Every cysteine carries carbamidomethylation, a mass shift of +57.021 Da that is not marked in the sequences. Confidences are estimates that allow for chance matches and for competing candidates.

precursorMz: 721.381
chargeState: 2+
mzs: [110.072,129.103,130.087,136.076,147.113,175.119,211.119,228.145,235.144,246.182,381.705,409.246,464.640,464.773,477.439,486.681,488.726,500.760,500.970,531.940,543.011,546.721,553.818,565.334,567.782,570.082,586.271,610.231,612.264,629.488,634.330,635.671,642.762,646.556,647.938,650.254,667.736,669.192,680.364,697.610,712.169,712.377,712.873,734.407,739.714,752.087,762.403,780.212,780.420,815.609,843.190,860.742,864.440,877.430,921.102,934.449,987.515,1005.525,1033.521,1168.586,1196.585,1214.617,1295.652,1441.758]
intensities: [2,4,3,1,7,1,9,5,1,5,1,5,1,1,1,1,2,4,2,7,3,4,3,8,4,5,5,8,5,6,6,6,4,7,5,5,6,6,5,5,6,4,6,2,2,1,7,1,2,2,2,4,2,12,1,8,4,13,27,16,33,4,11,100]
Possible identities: {"ARPAAGTHN[Deamidated]GVYVK": "99%"}
Elemental formula: C63H100N20O19 | Monoisotopic mass: 1440.7474 Da | Backbone bonds with an ion: 7 of 13 | Order not fixed by the main ion series: A1-R2, P3-H8
Peaks accounted for: immonium H at 110.072 | y1-H2O at 129.103 | y1-NH3 at 130.087 | immonium Y at 136.076 | y1 at 147.113 | b2-NH3 at 211.119 | b2 at 228.145 | y2 at 246.182 | b8 2+ at 381.705 | y3 at 409.246 | y5 at 565.334 | y6 at 680.364 | prec-H2O 2+ at 712.377 | prec-NH3 2+ at 712.873 | a8 at 734.407 | b8 at 762.403 | b9 at 877.430 | b10 at 934.449 | a11 at 1005.525 | b11 at 1033.521 | a12 at 1168.586 | b12 at 1196.585 | y12 at 1214.617 | b13 at 1295.652 | prec at 1441.758

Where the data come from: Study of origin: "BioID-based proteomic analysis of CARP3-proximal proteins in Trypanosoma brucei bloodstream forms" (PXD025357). The sample was taken from Trypanosoma brucei. Proteins were cut into peptides with trypsin. Acquisition was done on Q Exactive. Fragment m/z values are singly charged equivalents where a charge could be assigned, and as recorded otherwise.